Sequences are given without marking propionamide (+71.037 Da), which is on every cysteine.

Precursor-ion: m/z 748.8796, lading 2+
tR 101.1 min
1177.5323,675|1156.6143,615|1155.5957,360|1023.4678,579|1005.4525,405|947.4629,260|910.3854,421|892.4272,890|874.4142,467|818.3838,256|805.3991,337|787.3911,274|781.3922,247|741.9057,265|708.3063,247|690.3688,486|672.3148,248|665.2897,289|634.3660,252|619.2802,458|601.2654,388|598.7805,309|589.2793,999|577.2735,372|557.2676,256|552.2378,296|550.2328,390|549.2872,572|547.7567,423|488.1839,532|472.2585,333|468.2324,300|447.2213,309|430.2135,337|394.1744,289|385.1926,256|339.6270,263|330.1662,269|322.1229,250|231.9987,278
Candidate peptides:
1. LAACFLDSMATLGL (90%)
Modifications: only the fixed ones | Molecular formula: C66H109N15O20S2 | Theoretical neutral mass: 1495.7415 Da | Error: +2.1 ppm | Observed mass: 1495.745 Da
Labelled peaks: b(8) (892.4272); b(11)-H2O (1177.5323); b(9) (1023.4678); b(6) (690.3688); b(8)-H2O (874.4142); b(9)-H2O (1005.4525); int CFLD (550.2328); b(4) (430.2135); b(7) (805.3991); b(7)-H2O (787.3911)

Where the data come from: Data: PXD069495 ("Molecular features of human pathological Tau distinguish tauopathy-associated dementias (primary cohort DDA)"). The sample analysed here came from Homo sapiens. Conditions of this sample: material: cerebral cortex; clinical group: Alzheimer disease; extract: sarkosyl-insoluble fraction. Proteolysis was carried out with trypsin. Measurements were performed with timsTOF Pro as the instrument.